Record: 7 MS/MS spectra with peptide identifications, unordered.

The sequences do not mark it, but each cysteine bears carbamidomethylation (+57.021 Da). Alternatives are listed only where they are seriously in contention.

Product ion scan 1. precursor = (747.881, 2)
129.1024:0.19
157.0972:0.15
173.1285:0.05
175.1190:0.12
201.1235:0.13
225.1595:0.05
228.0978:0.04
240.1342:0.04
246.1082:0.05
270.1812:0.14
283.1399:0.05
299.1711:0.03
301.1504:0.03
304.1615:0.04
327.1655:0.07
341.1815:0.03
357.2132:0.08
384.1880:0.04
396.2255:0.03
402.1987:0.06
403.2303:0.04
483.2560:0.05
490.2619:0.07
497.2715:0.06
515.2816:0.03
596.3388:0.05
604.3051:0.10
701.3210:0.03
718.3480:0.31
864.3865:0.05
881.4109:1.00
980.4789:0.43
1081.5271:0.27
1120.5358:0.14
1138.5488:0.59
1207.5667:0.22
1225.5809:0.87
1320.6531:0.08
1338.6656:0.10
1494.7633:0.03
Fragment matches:
a2	129.1024
b2	157.0972
internal IS-CO	173.1285
y1	175.1190
internal IS	201.1235
internal SGT-H2O	228.0978
internal SGT	246.1082
b3	270.1812
internal NSV-H2O	283.1399
internal NSV	301.1504
y2	304.1615
b4	357.2132
b5-H2O	396.2255
y3	403.2303
y4	490.2619
b6-H2O	497.2715
b6	515.2816
b7-H2O	596.3388
y5	604.3051
y6-NH3	701.3210
y6	718.3480
y7-NH3	864.3865
y7	881.4109
y8	980.4789
y9	1081.5271
y10-H2O	1120.5358
y10	1138.5488
y11-H2O	1207.5667
y11	1225.5809
b13	1320.6531
y12	1338.6656
prec	1494.7633
Putative peptide: GVISGTVYNNSVER
Match probability: 0.99
Mods: none
Molecular formula: C63H103N19O23
Matched intensity: 94%
Species: Nitrososphaera viennensis

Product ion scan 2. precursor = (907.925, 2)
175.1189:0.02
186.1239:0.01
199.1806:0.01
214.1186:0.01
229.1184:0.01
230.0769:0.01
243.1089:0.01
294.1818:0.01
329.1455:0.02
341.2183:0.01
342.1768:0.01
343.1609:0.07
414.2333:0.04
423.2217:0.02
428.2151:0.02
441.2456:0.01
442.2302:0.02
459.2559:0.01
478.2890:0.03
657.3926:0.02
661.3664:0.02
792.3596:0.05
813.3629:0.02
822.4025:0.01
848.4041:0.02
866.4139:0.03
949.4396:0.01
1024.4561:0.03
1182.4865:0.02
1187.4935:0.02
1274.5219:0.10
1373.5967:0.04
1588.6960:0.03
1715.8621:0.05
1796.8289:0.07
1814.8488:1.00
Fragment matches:
y1	175.1189
a2	199.1806
b3	341.2183
y3	478.2890
y7-H2O	848.4041
y7	866.4139
b8	949.4396
y10-NH3	1182.4865
y13	1588.6960
prec	1814.8488
Putative peptide: LLNQFSMDESGDRFR
Match probability: 0.90
Mods: none
Molecular formula: C77H119N23O26S
Matched intensity: 62%
Species: Nitrososphaera viennensis

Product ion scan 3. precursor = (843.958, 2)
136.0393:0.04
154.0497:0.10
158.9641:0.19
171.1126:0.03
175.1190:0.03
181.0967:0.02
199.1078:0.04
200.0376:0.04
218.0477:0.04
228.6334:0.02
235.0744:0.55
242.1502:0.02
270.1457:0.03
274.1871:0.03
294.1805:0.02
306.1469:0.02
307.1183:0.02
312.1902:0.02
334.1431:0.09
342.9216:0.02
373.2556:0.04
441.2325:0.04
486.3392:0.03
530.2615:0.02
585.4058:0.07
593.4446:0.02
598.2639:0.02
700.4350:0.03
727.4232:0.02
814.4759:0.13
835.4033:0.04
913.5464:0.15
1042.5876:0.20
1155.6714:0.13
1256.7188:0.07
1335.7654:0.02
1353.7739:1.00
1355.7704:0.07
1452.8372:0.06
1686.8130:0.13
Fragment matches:
internal PT-CO	171.1126
y1	175.1190
internal PT-H2O	181.0967
internal PT	199.1078
b2	235.0744
b3-CH4SO	270.1457
y2	274.1871
internal PTL-H2O	294.1805
a3	306.1469
internal PTL	312.1902
b3	334.1431
y3	373.2556
internal PTLE	441.2325
y4	486.3392
y5	585.4058
y6	700.4350
y7	814.4759
y8	913.5464
y9	1042.5876
y10	1155.6714
y11	1256.7188
y12-H2O	1335.7654
y12	1353.7739
y13	1452.8372
Putative peptide: SM(ox)VPTLEVNDVLVVR
Match probability: 0.99
Mods: oxidation on M2
Molecular formula: C73H127N19O24S
Matched intensity: 78%
Species: Nitrososphaera viennensis

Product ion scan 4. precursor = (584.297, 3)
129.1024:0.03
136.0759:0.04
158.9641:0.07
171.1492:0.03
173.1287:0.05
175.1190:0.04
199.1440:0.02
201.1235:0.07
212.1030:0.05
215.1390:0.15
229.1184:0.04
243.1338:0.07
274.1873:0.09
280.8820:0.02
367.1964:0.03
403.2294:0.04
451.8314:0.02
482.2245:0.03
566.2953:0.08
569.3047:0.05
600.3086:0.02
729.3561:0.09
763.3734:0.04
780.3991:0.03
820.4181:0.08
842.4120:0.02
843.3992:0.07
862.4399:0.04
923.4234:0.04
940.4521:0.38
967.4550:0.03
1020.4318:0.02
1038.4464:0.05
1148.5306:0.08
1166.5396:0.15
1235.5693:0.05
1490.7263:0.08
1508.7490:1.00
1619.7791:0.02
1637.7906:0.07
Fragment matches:
imm Y	136.0759
y1	175.1190
internal VE-CO	201.1235
internal PN	212.1030
a2	215.1390
internal VE	229.1184
b2	243.1338
y2	274.1873
y3	403.2294
y4	566.2953
internal PSRVE	569.3047
y5	729.3561
y6	843.3992
y7-NH3	923.4234
y7	940.4521
y12-H2O	1490.7263
y12	1508.7490
y13-H2O	1619.7791
y13	1637.7906
Putative peptide: IEPSRVEPNYYEVR
Match probability: 0.99
Mods: none
Molecular formula: C78H119N21O25
Matched intensity: 73%
Species: Nitrososphaera viennensis

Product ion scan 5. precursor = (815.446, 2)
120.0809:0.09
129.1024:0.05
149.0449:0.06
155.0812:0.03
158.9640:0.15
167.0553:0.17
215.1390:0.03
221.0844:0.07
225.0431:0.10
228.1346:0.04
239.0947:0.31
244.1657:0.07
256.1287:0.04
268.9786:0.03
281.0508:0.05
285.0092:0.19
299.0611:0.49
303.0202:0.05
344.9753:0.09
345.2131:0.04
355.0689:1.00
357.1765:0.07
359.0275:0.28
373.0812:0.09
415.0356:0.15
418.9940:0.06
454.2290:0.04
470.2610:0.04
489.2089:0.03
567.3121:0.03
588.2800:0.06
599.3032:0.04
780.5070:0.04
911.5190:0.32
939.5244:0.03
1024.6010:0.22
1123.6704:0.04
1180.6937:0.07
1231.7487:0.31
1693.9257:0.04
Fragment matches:
imm F	120.0809
y1-H2O	129.1024
y2	244.1657
y3	345.2131
b6-H2O	489.2089
b7-H2O	588.2800
y8	911.5190
y9	1024.6010
y10	1123.6704
y11	1180.6937
Putative peptide: FSGGTGVLPENILTPK
Match probability: 0.90
Mods: none
Molecular formula: C74H120N18O23
Matched intensity: 19%
Species: Nitrososphaera viennensis

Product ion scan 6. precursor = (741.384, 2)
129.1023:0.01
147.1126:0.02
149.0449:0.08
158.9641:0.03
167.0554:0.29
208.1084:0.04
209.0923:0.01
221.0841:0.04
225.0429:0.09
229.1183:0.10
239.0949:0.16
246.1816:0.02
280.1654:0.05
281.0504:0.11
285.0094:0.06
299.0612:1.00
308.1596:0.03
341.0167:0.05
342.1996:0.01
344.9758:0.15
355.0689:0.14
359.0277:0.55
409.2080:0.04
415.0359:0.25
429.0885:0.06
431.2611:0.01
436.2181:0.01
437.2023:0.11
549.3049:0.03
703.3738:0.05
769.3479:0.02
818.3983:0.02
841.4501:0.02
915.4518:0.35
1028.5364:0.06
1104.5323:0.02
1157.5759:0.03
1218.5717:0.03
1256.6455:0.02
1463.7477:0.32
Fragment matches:
y1-H2O	129.1023
y1	147.1126
b2-H2O	208.1084
b2-NH3	209.0923
y2	246.1816
b3-NH3	308.1596
y4	431.2611
b4-H2O	436.2181
b4-NH3	437.2023
b5-H2O	549.3049
y7	703.3738
y8	818.3983
y9	915.4518
y10	1028.5364
b11-H2O	1104.5323
y11	1157.5759
b12-H2O	1218.5717
y12	1256.6455
Putative peptide: QPVELPDGSQANVK
Match probability: 0.99
Mods: none
Molecular formula: C63H104N18O23
Matched intensity: 19%
Species: Nitrososphaera viennensis

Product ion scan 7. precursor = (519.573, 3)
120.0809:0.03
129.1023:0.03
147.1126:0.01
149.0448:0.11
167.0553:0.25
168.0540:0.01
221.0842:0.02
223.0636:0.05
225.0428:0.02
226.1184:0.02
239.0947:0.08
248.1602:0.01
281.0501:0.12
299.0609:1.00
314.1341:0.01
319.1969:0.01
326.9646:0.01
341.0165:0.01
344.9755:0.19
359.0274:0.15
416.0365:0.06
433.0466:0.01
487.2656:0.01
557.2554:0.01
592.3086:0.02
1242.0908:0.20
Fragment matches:
imm F	120.0809
y1-H2O	129.1023
y1	147.1126
b2-H2O	226.1184
y2	248.1602
y3	319.1969
y4-H2O	487.2656
b5	557.2554
y5	592.3086
Putative peptide: DKPTDFNM(ox)SWATK
Match probability: 0.90
Mods: oxidation on M8
Molecular formula: C68H101N17O23S
Matched intensity: 6%
Species: Nitrososphaera viennensis

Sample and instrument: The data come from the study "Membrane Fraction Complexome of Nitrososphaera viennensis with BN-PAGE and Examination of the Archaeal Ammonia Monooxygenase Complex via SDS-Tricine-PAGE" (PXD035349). The sample analysed here came from Nitrososphaera viennensis EN76. Membrane fractions were isolated by ultracentrifugation, solubilised with DDM and separated by 3-12% BN-PAGE or 15% SDS-Tricine-PAGE. Gel bands were reduced, alkylated and digested with trypsin, chymotrypsin or GluC, then desalted on C18 StageTips. Analysis by nanoLC-MS/MS on a Q Exactive HF-X with HCD. Cleaved with trypsin. Fragment peaks have been charge-reduced to 1+ wherever their charge could be determined.